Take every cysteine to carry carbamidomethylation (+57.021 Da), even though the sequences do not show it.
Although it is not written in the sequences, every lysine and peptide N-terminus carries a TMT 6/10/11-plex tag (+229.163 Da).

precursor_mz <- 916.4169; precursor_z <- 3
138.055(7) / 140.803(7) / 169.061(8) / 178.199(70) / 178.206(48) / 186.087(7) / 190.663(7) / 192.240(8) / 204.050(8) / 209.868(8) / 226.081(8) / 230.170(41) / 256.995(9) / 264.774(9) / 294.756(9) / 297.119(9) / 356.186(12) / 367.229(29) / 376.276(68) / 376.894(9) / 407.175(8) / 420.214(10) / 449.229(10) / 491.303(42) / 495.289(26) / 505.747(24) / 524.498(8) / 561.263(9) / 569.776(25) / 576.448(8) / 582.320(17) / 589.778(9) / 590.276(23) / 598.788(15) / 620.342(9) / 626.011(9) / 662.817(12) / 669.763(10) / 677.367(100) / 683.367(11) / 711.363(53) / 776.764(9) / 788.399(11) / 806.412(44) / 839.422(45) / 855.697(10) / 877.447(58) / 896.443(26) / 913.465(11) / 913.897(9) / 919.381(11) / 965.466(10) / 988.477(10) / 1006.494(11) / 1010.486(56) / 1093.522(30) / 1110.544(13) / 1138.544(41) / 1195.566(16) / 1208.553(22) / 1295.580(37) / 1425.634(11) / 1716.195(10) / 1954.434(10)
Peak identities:
- 186.087: internal-QG
- 230.170: whole tag
- 356.186: b4 2+
- 367.229: b1
- 376.276: y1
- 420.214: b5 2+
- 491.303: y2
- 495.289: b2
- 505.747: b7 2+
- 561.263: b8-NH3 2+
- 569.776: b8 2+
- 582.320: b3
- 589.778: b9-NH3 2+
- 620.342: y3
- 677.367: y4
- 683.367: a4
- 711.363: b4
- 788.399: y5-H2O
- 806.412: y5
- 839.422: b5
- 877.447: y6
- 896.443: b6
- 988.477: y7-H2O
- 1006.494: y7
- 1010.486: b7
- 1093.522: y8
- 1110.544: a8
- 1138.544: b8
- 1195.566: b9
- 1208.553: y9
- 1295.580: y10
Sequences that fit:
1. HQSEQGNQGQESDSEAEGEDK: 99%
Modifications: only the fixed ones
Chemical formula: C103[13C]8H173N31[15N]2O48
Calculated mass: 2746.2320 Da
Intensity explained: 69%
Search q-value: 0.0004
Protein match: SPARC-like protein 1 (Sparcl1, P70663)
Taxon: Mus musculus
Observed mass: 2746.229 Da

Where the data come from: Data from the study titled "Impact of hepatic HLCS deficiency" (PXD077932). Derived from Mus musculus. The sample: run type: fraction series; material: liver; genotype: Hlcs floxed; time: 24 h fasted; tmt mix: eGFP-injected control and iCre-injected Hlcs liver knockout; fraction: 19. enzyme=trypsin. Tandem mass spectra were obtained on Orbitrap Fusion Lumos by means of HCD fragmentation.